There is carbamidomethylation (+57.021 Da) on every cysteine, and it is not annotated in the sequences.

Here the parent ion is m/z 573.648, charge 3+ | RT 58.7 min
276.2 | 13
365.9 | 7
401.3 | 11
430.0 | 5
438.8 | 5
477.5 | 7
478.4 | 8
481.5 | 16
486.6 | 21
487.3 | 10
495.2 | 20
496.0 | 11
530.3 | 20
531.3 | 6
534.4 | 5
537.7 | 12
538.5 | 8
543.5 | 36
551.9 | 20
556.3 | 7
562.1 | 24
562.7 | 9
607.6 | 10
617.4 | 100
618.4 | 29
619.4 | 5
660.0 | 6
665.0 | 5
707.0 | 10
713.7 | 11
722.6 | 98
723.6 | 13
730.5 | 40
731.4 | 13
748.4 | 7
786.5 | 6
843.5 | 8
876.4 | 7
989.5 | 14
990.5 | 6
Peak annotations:
276.2: b2
401.3: y3
438.8: b7²⁺
477.5: y8-H2O²⁺
486.6: y8²⁺ or b8-H2O²⁺
495.2: b8²⁺
530.3: y4
531.3: y4 isotope
551.9: b9²⁺
607.6: y10²⁺
617.4: y5
618.4: y5 isotope
660.0: b11²⁺
665.0: y11²⁺
722.6: y12²⁺
730.5: y6
731.4: y6 isotope
748.4: b6
786.5: y13²⁺
843.5: y7
876.4: b7
989.5: b8
990.5: b8 isotope
Rank 1: FQDDNKQLISEIIR
ID confidence: very strong, 99%
Molecular formula: C75H123N21O25 | Bonds covered: 10 of 13 | Order not shown by the fragments: N5-K6, I12-R14

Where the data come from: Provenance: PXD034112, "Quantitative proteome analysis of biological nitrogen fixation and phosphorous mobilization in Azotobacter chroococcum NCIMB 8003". Recorded for this sample: organism: Azotobacter chroococcum; strain: NCIMB 8003; material: cells. Peptides were produced with trypsin as the protease. Fragmentation: CID; instrument: Orbitrap Fusion. Fragment tolerance: 0.5 m/z.